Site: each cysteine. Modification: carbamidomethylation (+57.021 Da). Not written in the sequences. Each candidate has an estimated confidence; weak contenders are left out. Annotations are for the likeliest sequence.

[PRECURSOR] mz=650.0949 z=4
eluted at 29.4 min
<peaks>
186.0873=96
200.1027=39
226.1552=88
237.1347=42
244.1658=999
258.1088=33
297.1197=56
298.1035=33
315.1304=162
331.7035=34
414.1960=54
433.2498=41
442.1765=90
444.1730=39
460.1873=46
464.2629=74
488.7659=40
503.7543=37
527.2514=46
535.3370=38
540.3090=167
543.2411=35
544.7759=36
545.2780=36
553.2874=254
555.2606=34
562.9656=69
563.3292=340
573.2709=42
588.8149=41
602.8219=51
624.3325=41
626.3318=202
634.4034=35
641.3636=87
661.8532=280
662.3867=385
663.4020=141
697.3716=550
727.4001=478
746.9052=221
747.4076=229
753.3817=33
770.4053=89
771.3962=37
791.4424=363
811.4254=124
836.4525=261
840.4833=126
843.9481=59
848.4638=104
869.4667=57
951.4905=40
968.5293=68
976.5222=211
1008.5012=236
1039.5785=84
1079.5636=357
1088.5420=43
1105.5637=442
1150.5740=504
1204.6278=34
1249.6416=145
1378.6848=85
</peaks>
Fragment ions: 244.1658 y2, 641.3636 y6, 770.4053 y7, 869.4667 y8, 540.3090 y10(2+), 626.3318 y12(2+), 661.8532 y13(2+), 697.3716 y14(2+), 746.9052 y15(2+), 811.4254 y16(2+), 1249.6416 y24(2+), 237.1347 b2, 464.2629 b4, 563.3292 b5, 331.7035 b6(2+), 791.4424 b7, 848.4638 b8, 976.5222 b9, 488.7659 b9(2+), 1105.5637 b10, 553.2874 b10(2+), 1204.6278 b11, 602.8219 b11(2+), 226.1552 y2-H2O, 624.3325 y6-NH3, 753.3817 y7-NH3, 588.8149 y11-H2O(2+), 1088.5420 b10-NH3, 544.7759 b10-NH3(2+), 535.3370 a5, 186.0873 int GQ, 200.1027 int AAG, 258.1088 int QE, 297.1197 int EGQ-H2O, 315.1304 int EGQ, 414.1960 int VEGQ, 444.1730 int EGQE, 545.2780 b10-NH3(2+) M+1, 747.4076 y15(2+) M+1
Sequences that fit:
* VHLNVVEGQEVAAGDPLVEGPKDPK	very strong, 99%
Modified residues: none; Chemical formula: C114H185N31O38; Precursor error: +0.3 ppm; Share of listed intensity explained: 64%; Source protein: DNA-directed RNA polymerase subunit beta' (rpoC, A0A0D8FX28); Protein positions: 1076-1100; Protein's organism: Ferrimicrobium acidiphilum
Apparently also in the isolation window: EMAQIPSIGEPK/2 at m/z 650.33, with 460.1873 b4, 573.2709 b5, 727.4001 y7, 840.4833 y8, 1039.5785 y10

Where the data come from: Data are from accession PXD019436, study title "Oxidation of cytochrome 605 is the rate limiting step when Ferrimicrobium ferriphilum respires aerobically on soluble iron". Sample source (organism): Ferrimicrobium acidiphilum DSM 19497. The proteins underwent trypsin digestion. MS2 spectra: HCD, acquired on Orbitrap Fusion.